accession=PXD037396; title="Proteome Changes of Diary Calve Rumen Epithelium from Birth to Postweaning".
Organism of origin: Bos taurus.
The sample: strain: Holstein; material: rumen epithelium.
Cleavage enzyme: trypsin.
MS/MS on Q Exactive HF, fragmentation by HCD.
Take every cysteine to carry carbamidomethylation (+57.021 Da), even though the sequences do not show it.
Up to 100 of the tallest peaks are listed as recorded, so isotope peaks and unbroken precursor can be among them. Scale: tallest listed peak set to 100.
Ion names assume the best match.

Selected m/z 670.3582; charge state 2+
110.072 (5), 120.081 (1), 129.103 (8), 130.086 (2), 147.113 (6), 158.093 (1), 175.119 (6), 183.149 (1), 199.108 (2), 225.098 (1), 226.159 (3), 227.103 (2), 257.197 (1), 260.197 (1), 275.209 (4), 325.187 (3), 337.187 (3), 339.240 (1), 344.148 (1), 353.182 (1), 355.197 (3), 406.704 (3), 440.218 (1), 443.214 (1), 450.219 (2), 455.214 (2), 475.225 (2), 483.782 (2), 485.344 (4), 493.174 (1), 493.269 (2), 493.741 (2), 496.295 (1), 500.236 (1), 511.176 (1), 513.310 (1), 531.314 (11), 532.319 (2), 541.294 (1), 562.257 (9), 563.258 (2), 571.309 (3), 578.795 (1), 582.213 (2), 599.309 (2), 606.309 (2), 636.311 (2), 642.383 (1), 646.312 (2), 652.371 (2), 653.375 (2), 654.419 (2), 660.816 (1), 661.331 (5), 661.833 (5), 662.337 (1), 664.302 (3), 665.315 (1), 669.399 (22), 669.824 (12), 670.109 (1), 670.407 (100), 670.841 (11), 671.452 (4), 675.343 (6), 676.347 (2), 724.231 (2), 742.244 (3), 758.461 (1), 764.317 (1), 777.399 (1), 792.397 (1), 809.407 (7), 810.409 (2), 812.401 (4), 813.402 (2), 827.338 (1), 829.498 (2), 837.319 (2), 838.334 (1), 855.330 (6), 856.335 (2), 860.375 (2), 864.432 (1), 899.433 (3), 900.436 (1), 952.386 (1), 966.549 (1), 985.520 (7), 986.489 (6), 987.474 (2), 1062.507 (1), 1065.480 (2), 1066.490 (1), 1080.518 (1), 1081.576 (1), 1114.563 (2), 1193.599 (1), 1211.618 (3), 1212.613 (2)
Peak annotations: 129.103 (y1-18), 130.086 (y1-17), 147.113 (y1), 226.159 (b2), 260.197 (y2), 337.187 (b3-18), 355.197 (b3), 455.214 (int PELD), 493.269 (y9^2), 513.310 (y5-18), 531.314 (y5), 532.319 (y5+i), 606.309 (y11^2), 809.407 (b7), 810.409 (b7+i), 985.520 (y9), 1062.507 (b10-18), 1080.518 (b10), 1114.563 (y10), 1193.599 (b11), 1211.618 (y11), 1212.613 (y11+i)
Peptide candidates:
1. KPEPELDPSSIK: confident
PTMs: none
Error: -0.9 ppm
Bonds covered: 6 of 11
Measured neutral mass: 1338.702 Da